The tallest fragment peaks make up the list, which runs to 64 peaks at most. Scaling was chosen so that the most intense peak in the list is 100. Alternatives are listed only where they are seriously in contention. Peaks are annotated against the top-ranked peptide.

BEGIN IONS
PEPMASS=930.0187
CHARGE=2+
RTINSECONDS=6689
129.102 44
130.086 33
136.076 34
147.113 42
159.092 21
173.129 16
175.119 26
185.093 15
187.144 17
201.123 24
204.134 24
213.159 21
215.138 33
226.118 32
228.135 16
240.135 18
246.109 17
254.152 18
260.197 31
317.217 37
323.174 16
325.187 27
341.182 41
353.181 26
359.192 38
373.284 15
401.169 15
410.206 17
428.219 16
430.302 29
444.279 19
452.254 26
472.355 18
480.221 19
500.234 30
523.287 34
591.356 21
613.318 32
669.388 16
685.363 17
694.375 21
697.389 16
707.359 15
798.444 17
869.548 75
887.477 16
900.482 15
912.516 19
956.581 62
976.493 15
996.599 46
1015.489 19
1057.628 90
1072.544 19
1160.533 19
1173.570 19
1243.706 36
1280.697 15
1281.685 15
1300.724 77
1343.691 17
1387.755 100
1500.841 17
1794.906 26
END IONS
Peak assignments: 129.102 y1-H2O, 130.086 y1-NH3, 147.113 y1, 159.092 imm. W, 173.129 internal SL-CO, 185.093 internal SP, 187.144 a2, 201.123 internal SL, 213.159 internal VI, 215.138 b2, 246.109 internal TGS, 254.152 b3-H2O, 260.197 y2, 341.182 b4-H2O, 359.192 b4, 373.284 y3, 472.355 y4, 694.375 y12++, 869.548 y7, 956.581 y8, 1057.628 y9, 1243.706 y10, 1300.724 y11, 1387.755 y12, 1500.841 y13
Call: LTGSLSGWTSPK[+57.0215]DVILK - tentative, 60% / LTGSLSGWTSPKD[+57.0215]VILK - doubtful, 10% / other - doubtful, 30%
Too few site-determining ions to place the modification firmly.
Measured neutral mass: 1858.023 Da

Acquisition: The sample is from Mus musculus. Sample conditions: genotype: wild type. Proteolysis was carried out with trypsin. The fragmentation method was HCD, and the measurements were made on Q Exactive Plus.